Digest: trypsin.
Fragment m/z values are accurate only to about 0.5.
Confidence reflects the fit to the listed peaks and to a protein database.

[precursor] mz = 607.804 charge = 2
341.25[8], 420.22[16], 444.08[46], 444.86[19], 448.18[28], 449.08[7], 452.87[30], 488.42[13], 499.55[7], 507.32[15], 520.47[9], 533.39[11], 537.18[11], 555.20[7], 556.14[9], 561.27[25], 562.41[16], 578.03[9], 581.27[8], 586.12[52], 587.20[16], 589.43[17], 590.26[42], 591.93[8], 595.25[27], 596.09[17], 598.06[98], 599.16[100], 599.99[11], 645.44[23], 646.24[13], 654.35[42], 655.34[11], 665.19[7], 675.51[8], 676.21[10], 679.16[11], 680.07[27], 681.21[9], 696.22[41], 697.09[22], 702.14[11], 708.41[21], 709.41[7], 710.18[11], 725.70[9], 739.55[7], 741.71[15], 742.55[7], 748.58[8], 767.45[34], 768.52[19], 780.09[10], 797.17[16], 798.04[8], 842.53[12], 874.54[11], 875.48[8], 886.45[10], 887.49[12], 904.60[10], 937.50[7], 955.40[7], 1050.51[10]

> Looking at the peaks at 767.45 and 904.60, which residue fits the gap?
It works out to 137.15, which fits histidine (H) (residue mass 137.06).

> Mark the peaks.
[(507.32, "y4"), (654.35, "y5"), (767.45, "y6"), (904.60, "y7"), (452.87, "y7^2"), (488.42, "y8^2"), (448.18, "b4"), (561.27, "b5"), (708.41, "b6"), (955.40, "b8"), (886.45, "y7-H2O"), (887.49, "y7-NH3"), (937.50, "b8-H2O"), (1050.51, "b9-H2O"), (420.22, "a4"), (599.16, "precursor-H2O^2"), (449.08, "b4 M+1"), (655.34, "y5 M+1"), (709.41, "b6 M+1"), (768.52, "y6 M+1")]

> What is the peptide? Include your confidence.
#1 [Gln->pyro-Glu]-QQAHLFC[Carbamidomethyl]SLK | near certain

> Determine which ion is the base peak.
m/z 599.16 is due to precursor-H2O^2, that is, the whole peptide after loss of water.

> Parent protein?
ubiquitinyl hydrolase 1 (CHLRE_07g336200v5, A0A2K3DKA3), residues 551 to 560.

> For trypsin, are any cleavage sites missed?
The peptide contains none.

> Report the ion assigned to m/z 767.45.
That's y6 at m/z 767.45, in other words the last 6 residues (LFCSLK), charge 1+.